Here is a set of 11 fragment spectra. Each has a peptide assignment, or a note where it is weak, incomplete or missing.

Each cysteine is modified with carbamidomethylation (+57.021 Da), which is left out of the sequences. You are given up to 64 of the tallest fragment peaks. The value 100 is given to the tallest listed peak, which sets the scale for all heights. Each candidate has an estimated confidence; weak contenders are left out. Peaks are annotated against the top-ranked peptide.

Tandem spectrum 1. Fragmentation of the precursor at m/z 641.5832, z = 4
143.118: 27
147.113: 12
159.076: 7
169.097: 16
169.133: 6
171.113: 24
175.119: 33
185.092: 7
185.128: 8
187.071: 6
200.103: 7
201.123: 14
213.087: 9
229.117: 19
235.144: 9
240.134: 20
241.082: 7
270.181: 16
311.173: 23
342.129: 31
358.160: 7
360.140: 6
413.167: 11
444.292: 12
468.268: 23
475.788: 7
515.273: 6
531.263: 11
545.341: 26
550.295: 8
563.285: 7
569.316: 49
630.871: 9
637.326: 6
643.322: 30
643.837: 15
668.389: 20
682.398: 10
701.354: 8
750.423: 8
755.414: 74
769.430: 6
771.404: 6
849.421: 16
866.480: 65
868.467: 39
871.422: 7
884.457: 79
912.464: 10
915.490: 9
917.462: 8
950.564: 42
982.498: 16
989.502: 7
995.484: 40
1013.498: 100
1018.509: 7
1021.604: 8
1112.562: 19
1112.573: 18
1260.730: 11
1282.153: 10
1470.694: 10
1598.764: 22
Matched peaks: y1 175.119 | y4 444.292 | y5 545.341 | prec-NH3⁴⁺ 637.326 | y6 682.398 | y7 769.430 | b14²⁺ 849.421 | y8 866.480 | y17-NH3²⁺ 982.498 | b8 989.502 | prec²⁺ 1282.153 | b12 1470.694 | b13 1598.764
Candidates:
1. K(me)PVDEYKDCHLAQVPSHTVVAR - doubtful
Neutral mass: 2562.304 Da

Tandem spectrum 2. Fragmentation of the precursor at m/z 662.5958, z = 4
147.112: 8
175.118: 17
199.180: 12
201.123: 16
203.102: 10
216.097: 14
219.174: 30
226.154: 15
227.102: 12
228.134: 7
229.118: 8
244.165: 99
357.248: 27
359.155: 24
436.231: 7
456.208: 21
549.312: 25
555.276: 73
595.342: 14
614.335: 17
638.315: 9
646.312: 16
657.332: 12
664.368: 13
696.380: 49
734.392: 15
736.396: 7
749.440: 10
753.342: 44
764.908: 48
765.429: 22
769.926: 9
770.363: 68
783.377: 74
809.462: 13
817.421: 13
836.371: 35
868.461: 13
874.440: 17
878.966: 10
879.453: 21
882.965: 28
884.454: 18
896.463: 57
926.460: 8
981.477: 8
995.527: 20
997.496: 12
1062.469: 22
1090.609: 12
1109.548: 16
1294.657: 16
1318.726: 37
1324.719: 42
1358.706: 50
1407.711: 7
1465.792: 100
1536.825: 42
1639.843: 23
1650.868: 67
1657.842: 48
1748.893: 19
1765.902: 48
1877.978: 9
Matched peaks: y1 147.112 | VT internal 201.123 | TN internal 216.097 | y2-H2O 226.154 | b2-NH3 227.102 | NL internal 228.134 | EV internal 229.118 | y2 244.165 | y3 357.248 | b3 359.155 | b4 456.208 | b5 555.276 | y10²⁺ 595.342 | b6-H2O 638.315 | b7-NH3 753.342 | b7 770.363 | y14-NH3²⁺ 817.421 | y15-NH3²⁺ 874.440 | y15²⁺ 882.965 | b9 997.496 | y9 1090.609 | y11 1318.726 | y12 1465.792 | y13 1536.825 | y14 1650.868 | y16 1877.978
Candidates:
1. KDDPVTNLNNAFEVAEK(me)YLDIPK - leaning
2. KDDPVTNLNNAFEVAE(me)KYLDIPK - doubtful
3. KDDPVTNLNNAFEVAEKYLD(me)IPK - doubtful
The doubt is over which residue is modified.
Protein match: Alpha-actinin-4 (ACTN4, O43707)
Location: 217-239
Neutral mass: 2646.354 Da

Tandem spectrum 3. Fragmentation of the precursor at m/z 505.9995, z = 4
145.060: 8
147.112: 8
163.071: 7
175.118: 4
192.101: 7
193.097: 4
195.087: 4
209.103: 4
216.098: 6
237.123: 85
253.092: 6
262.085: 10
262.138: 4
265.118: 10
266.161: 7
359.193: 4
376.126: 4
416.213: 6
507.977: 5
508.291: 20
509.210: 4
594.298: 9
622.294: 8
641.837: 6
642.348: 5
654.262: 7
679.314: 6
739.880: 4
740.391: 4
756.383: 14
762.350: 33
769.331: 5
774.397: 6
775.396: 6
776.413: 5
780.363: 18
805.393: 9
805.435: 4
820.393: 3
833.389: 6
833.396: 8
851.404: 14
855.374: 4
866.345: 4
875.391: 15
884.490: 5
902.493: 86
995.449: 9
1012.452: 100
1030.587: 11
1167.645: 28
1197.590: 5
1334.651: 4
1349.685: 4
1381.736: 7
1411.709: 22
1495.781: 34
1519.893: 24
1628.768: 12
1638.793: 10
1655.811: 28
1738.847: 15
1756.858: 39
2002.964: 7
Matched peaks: y1 147.112 | NT internal 216.098 | a2 237.123 | DH internal 253.092 | TC internal 262.085 | y2 262.138 | b2 265.118 | HK internal 266.161 | TCN internal 376.126 | y11²⁺ 641.837 | y13-NH3²⁺ 739.880 | y7 805.435 | y8 902.493 | y9 1030.587 | y10 1167.645 | y12 1381.736 | y13 1495.781 | y14-NH3 1638.793 | y14 1655.811 | y15-H2O 1738.847 | y15 1756.858
Candidates:
1. TYTCNVDHKPSNTK(me)VDK - leaning
Neutral mass: 2019.969 Da

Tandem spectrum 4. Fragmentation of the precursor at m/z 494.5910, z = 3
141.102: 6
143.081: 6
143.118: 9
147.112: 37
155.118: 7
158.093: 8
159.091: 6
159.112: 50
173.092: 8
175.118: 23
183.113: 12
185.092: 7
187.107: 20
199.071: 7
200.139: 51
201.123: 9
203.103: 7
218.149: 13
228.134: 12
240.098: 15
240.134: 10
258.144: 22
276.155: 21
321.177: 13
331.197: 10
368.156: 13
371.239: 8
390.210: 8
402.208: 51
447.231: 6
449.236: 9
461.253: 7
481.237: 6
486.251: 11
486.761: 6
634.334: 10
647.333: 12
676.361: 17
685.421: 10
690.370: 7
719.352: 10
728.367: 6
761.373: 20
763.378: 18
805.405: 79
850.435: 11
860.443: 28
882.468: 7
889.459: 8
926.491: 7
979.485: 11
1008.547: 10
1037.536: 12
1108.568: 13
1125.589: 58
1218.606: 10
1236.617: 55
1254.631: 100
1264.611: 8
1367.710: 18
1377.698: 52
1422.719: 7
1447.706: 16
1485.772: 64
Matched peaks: y1 147.112 | a2 200.139 | y3²⁺ 203.103 | b2 228.134 | y2-H2O 258.144 | y2 276.155 | y7 926.491 | y9-NH3 1108.568 | y9 1125.589 | y10-H2O 1236.617 | y10 1254.631 | y11 1367.710
Candidates:
1. NLEAQHK(me)ELEEK - fairly confident
Chemical formula: C63H104N18O23
Cleavages seen: 7 of 11
Protein match: Septin-7 (SEPTIN7, Q16181)
Location: 389-400
Neutral mass: 1480.751 Da

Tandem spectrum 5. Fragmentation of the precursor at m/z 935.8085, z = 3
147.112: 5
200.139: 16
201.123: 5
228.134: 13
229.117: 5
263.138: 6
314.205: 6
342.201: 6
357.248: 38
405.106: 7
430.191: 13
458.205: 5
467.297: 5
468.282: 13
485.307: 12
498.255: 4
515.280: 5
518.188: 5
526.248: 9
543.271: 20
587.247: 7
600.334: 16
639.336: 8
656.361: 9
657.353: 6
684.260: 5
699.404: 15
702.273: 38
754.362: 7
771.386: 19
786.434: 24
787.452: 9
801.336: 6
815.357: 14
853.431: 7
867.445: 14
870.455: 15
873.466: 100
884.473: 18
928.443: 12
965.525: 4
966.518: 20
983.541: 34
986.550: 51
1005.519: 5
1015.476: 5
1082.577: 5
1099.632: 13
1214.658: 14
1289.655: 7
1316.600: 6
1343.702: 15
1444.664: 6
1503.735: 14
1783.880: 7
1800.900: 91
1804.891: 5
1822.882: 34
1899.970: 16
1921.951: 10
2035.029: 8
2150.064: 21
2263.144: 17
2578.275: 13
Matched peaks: no ion series assigned
Candidates: not identified
Neutral mass: 2804.404 Da

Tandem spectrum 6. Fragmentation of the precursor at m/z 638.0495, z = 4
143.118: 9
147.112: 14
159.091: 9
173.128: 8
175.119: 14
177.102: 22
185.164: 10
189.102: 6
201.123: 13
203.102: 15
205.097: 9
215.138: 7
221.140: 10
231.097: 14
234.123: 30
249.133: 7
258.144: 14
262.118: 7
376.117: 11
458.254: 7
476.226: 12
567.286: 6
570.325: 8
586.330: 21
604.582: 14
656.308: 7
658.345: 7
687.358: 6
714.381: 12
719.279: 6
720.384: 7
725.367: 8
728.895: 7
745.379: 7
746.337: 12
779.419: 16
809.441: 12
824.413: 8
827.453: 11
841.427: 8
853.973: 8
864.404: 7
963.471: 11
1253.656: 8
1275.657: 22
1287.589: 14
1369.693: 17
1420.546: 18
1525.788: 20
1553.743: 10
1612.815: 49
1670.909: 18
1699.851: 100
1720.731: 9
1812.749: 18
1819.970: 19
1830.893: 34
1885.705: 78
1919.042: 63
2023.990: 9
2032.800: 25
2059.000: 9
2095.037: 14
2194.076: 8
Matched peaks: K(ac) immonium 143.118 | y1 147.112 | a2 203.102 | b2 231.097 | y2-H2O 258.144 | MED internal 376.117 | y15³⁺ 567.286 | b6 719.279 | y7-NH3 824.413 | y17-H2O²⁺ 963.471 | y13 1525.788 | y14 1612.815 | y15 1699.851 | y16 1830.893 | y18 2059.000
Candidates:
1. TEMEDLMSSK(ac)DDVGKSVHELEK - doubtful
2. TEMEDLMSSKDDVGK(ac)SVHELEK - doubtful
The doubt is over which residue is modified.
Neutral mass: 2548.169 Da

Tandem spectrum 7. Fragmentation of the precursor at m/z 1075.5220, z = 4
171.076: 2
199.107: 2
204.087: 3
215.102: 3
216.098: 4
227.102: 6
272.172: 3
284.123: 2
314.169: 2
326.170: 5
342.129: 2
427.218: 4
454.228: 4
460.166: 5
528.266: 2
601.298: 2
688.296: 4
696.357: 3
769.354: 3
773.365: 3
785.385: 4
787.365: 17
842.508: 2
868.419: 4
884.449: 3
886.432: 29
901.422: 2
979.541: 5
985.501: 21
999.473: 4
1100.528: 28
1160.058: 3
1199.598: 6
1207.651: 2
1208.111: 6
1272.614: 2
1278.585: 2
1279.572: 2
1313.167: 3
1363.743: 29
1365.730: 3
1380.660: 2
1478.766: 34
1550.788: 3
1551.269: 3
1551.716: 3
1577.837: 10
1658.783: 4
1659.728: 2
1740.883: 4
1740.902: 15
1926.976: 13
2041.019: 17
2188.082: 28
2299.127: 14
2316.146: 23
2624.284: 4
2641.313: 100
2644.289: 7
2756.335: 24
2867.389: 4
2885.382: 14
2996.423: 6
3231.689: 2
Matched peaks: b2 199.107 | VD internal 215.102 | SQ internal 216.098 | PE internal 227.102 | y2 272.172 | VVD internal 314.169 | PEV internal 326.170 | EDP internal 342.129 | b4 427.218 | PEVQ internal 454.228 | SQED internal 460.166 | b5 528.266 | PEVQF internal 601.298 | b6 688.296 | b7-H2O 769.354 | b7 787.365 | b8-H2O 868.419 | b8 886.432 | y8 979.541 | b9 985.501 | b10 1100.528 | b11 1199.598 | y10 1207.651 | y20²⁺ 1208.111 | y12 1363.743 | y13 1478.766 | y14 1577.837 | y15 1740.902 | y16 1926.976 | y17 2041.019 | y18 2188.082 | y19-NH3 2299.127 | y19 2316.146 | y22-NH3 2624.284 | y22 2641.313 | y23 2756.335 | y24-H2O 2867.389 | y24 2885.382 | y25-NH3 2996.423
Candidates:
1. TPEVTCVVVDVSQEDPEVQFNWYVDGVEVHNAK(fo)TKPR - tentative
2. TPEVTCVVVDVSQEDPEVQFNWYVDGVEVHNAKTK(fo)PR - tentative
The doubt is over which residue is modified.
Protein match: Immunoglobulin heavy constant gamma 4 (IGHG4, P01861)
Location: 136-172
Neutral mass: 4298.059 Da

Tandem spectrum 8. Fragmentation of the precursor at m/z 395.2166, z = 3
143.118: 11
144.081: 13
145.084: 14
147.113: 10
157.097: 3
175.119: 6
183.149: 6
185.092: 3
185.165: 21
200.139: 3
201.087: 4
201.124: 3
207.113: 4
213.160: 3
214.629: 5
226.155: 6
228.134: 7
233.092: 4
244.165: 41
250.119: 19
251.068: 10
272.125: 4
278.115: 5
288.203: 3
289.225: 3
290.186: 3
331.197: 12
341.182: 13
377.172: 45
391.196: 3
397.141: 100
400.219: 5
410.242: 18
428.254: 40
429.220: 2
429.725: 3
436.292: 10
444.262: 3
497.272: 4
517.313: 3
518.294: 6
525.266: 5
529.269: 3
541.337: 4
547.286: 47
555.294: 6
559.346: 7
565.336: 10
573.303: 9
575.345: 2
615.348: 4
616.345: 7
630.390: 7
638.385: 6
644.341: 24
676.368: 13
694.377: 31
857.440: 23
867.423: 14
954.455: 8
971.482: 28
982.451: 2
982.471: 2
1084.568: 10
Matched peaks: y1 147.113 | a2 185.165 | b2 213.160 | y2 289.225 | INY internal 391.196 | y6²⁺ 429.220 | y3 436.292 | y4 565.336 | y5-H2O 676.368 | y5 694.377 | y6 857.440 | y7-NH3 954.455 | y7 971.482 | y8 1084.568
Candidates:
1. VINYEEFK(me)K - fairly confident
2. VINYEEFKK(me) - doubtful
The doubt is over which residue is modified.
Chemical formula: C56H86N12O16
Cleavages seen: 8 of 8
Protein match: Tubulin polymerization-promoting protein family member 3 (TPPP3, Q9BW30)
Location: 69-77
Neutral mass: 1182.628 Da

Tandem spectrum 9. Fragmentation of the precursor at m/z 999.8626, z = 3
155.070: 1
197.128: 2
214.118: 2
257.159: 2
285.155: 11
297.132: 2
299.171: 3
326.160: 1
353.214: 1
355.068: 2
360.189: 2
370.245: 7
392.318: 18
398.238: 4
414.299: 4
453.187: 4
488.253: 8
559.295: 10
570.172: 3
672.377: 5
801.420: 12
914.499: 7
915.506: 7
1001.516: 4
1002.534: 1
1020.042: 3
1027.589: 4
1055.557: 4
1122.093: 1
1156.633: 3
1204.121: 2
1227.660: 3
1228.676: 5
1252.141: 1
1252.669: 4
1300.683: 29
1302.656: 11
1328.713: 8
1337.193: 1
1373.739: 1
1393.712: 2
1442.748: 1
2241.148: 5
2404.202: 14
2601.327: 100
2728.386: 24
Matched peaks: PV internal 197.128 | GVG internal 214.118 | GVGA internal 285.155 | PVY internal 360.189 | a5 370.245 | b5 398.238 | y5 488.253 | y6 559.295 | y7 672.377 | y8 801.420 | y9 914.499 | y9+i 915.506 | y19²⁺ 1020.042 | y10 1027.589 | y20²⁺ 1055.557 | y11 1156.633 | y12 1227.660 | y23²⁺ 1252.141 | y24²⁺ 1300.683 | y13 1328.713 | b14 1393.712 | y28²⁺ 1442.748 | y21 2241.148 | y22 2404.202 | y26 2728.386
Candidates:
1. IGVGAPVYMAAVLEYLTAEILELAGNAAR with a sodium ion in place of a proton (+21.982 Da) (unlocalised) - fairly confident
Protein match: Core histone macro-H2A.1 (MACROH2A1, O75367)
Location: 41-69
Neutral mass: 2996.566 Da

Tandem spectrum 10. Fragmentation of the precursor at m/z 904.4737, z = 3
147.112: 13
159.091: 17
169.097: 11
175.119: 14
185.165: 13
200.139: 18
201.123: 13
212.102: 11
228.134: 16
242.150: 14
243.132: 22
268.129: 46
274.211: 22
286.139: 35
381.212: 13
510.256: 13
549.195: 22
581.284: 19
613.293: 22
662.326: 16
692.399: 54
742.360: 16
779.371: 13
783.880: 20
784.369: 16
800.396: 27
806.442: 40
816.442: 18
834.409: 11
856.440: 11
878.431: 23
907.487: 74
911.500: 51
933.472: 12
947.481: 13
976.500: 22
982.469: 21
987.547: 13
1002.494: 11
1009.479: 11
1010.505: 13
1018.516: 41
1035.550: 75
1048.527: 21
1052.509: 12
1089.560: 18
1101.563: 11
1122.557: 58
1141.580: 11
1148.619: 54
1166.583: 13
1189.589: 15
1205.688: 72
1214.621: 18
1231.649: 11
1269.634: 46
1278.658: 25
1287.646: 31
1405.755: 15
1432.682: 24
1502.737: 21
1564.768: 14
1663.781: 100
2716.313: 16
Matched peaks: y1 147.112 | y2-H2O 200.139 | y2-NH3 201.123 | NP internal 212.102 | LQ internal 242.150 | LE internal 243.132 | b2-H2O 268.129 | b2 286.139 | b3-H2O 381.212 | b4-H2O 510.256 | b5-H2O 581.284 | y6 692.399 | y7 806.442 | y8 907.487 | y15²⁺ 911.500 | b8-H2O 1009.479 | b16²⁺ 1010.505 | y9-NH3 1018.516 | y9 1035.550 | b9-H2O 1122.557 | y10 1148.619 | b10-H2O 1269.634 | b10 1287.646 | b11-H2O 1432.682
Candidates:
1. EK(fo)LEAYQHLFYLLQTNPTYLAK - tentative
Neutral mass: 2710.399 Da

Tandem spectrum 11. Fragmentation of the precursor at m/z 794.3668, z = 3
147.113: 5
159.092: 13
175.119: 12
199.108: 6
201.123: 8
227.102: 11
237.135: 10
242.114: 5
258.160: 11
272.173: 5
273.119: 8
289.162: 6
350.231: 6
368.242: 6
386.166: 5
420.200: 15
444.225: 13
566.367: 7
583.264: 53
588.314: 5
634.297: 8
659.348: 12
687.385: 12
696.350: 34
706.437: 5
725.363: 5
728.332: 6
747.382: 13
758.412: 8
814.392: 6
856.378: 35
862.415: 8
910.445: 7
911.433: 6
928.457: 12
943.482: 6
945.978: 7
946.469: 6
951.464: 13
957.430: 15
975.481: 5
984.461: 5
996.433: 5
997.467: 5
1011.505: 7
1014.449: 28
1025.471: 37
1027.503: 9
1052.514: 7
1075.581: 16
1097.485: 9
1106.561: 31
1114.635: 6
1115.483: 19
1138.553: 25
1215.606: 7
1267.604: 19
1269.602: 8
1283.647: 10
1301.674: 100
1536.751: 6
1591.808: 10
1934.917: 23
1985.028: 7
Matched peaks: y1 175.119 | y2 289.162 | b5 634.297 | b6 747.382 | b7 910.445 | b8 1025.471 | b9 1138.553 | b10 1267.604
Candidates:
1. YGYLHLYDLESGVCICM(ox)NR picked at isotope +2 - fairly confident
Chemical formula: C103H155N27O32S3
Cleavages seen: 8 of 18
Protein match: Clathrin heavy chain 2 (CLTCL1, P53675)
Location: 279-297
Neutral mass: 2380.079 Da (M+2 peak)

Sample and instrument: Origin (species): Homo sapiens. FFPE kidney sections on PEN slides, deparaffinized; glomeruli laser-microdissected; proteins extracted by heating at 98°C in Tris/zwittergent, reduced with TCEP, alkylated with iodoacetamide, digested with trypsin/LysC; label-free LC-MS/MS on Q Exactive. Recorded for this sample: material: kidney glomeruli (laser-microdissected, FFPE biopsy); clinical group: membranous nephropathy. Protein digestion was performed with trypsin. Measured on Q Exactive.